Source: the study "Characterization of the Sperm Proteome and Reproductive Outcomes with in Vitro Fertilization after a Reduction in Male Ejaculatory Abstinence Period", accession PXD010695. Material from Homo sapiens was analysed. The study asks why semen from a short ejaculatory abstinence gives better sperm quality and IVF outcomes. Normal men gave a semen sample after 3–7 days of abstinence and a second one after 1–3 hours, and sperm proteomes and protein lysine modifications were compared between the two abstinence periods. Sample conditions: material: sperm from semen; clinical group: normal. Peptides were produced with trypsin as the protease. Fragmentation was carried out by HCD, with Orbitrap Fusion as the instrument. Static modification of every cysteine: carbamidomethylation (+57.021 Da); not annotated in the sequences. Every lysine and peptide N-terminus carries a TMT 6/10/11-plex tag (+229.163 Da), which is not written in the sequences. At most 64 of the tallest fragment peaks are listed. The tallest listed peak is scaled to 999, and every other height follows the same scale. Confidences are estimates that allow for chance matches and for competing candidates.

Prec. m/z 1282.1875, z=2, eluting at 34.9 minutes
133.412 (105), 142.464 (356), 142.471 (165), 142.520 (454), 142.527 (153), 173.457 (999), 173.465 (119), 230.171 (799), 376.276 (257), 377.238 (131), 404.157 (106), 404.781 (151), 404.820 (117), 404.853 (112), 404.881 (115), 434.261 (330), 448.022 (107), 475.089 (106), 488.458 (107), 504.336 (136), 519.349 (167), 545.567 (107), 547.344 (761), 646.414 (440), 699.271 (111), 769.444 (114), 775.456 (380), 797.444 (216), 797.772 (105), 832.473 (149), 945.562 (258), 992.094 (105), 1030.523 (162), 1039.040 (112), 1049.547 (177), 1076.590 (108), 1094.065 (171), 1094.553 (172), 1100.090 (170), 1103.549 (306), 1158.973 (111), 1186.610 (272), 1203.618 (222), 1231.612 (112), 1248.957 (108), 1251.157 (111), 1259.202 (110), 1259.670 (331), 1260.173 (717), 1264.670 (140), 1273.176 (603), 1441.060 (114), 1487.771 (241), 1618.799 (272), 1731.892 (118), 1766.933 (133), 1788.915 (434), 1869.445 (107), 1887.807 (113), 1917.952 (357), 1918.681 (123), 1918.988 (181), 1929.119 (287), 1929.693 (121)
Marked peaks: no ion series assigned
Peptide matches: not identified
Measured neutral mass: 2562.360 Da